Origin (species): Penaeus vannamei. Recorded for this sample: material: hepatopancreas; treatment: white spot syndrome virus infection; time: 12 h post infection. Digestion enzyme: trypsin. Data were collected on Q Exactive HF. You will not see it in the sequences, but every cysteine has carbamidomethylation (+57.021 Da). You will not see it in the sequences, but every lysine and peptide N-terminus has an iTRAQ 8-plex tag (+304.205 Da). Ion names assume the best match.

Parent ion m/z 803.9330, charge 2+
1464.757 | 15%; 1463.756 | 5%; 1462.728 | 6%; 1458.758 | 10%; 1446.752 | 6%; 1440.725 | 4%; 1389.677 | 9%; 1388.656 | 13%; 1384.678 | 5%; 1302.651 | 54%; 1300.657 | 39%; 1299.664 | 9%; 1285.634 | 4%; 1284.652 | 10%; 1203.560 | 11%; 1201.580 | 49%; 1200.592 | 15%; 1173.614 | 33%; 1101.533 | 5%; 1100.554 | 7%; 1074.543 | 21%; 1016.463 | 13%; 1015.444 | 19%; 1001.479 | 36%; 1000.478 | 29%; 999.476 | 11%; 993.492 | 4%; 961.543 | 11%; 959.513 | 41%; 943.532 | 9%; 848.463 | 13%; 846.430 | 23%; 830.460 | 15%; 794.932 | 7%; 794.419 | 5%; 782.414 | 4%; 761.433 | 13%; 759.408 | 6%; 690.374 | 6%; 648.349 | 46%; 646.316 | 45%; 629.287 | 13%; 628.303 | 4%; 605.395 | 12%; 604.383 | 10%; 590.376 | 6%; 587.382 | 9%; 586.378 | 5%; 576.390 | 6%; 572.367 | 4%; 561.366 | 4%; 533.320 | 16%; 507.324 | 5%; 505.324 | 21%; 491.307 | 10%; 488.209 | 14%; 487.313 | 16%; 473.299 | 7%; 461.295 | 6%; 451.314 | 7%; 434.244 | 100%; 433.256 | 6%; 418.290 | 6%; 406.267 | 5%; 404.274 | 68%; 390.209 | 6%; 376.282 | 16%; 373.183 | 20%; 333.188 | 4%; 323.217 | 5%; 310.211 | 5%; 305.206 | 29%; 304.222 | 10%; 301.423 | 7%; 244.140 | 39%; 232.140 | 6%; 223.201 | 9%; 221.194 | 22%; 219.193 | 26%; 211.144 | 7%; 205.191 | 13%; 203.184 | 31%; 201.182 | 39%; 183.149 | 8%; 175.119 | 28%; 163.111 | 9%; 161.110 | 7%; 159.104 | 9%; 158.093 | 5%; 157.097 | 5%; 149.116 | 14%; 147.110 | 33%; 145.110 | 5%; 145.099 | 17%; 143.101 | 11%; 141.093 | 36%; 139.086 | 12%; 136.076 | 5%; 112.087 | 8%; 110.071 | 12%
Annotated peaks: immonium R-NH3 = 112.087 | y1-NH3 = 158.093 | y1 = 175.119 | y2 = 232.140 | y3 = 333.188 | a2 = 505.324 | b2 = 533.320 | y6-H2O = 628.303 | y6-NH3 = 629.287 | y6 = 646.316 | b3 = 648.349 | y7 = 759.408 | b4 = 761.433 | precursor-H2O^2+ = 794.932 | b5-H2O = 830.460 | y8 = 846.430 | b5 = 848.463 | b6-H2O = 943.532 | y9 = 959.513 | b6 = 961.543 | y10 = 1074.543 | b8 = 1173.614
Best candidate: EVDISIPDTTGR (prob. 0.99)
Modified residues: only the fixed ones | Chemical formula: C61[13C]7H115N18[15N]O25 | Error: -0.1 ppm | Cleavages seen: 9 of 11 | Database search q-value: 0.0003 | Species: Penaeus vannamei | Observed mass: 1605.851 Da